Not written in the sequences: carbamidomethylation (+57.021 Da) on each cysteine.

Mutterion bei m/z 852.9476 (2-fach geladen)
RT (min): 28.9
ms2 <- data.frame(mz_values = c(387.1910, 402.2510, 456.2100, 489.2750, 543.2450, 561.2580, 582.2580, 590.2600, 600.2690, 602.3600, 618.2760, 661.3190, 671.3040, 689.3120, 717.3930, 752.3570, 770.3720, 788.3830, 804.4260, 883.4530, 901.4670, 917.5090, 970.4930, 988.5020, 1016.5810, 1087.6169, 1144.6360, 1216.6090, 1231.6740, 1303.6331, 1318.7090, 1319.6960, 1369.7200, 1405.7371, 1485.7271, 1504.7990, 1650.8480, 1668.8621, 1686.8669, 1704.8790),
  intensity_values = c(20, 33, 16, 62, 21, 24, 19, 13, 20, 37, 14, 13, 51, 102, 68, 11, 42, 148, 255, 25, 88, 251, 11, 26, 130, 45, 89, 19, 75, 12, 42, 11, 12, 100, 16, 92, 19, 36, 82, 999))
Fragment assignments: 402.25 [y4], 489.28 [y5 +S], 602.36 [y6 +I], 717.39 [y7 +D], 804.43 [y8 +S], 917.51 [y9 +I], 1016.58 [y10 +V], 1087.62 [y11 +A], 1144.64 [y12 +G], 1231.67 [y13 +S], 1318.71 [y14 +S], 1405.74 [y15 +S], 1504.80 [y16 +V], 387.19 [b4], 561.26 [b6 +SS], 618.28 [b7 +G], 689.31 [b8 +A], 788.38 [b9 +V], 901.47 [b10 +I], 988.50 [b11 +S], 1216.61 [b13 +DI], 1303.63 [b14 +S], 456.21 [b5-H2O], 543.25 [b6-H2O], 600.27 [b7-H2O], 671.30 [b8-H2O], 770.37 [b9-H2O], 883.45 [b10-H2O], 970.49 [b11-H2O], 661.32 [a8], 1704.88 [p]
Putative IDs: {"EAVSSSGAVISDISGVAR": "99%"}
Modifications: none
Chemical formula: C70H121N21O28
Theoretical neutral mass: 1703.8690 Da
Error: +6.8 ppm
Matched intensity: 93%
Backbone bonds with an ion: 13 of 17
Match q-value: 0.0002
Neutral mass: 1703.881 Da

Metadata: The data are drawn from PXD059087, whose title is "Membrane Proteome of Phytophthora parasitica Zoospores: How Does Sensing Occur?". The sample was sourced from Phytophthora nicotianae. Experimental condition: material: zoospore flagella membrane fraction; time: zoospore stage; medium: V8 liquid medium, then 2% water agar for 7 days, zoospores released in water; extract: membrane-enriched (Mem-PER), SDS-PAGE gel band in-gel tryptic digest. Digested with trypsin. Spectra were acquired on timsTOF Pro.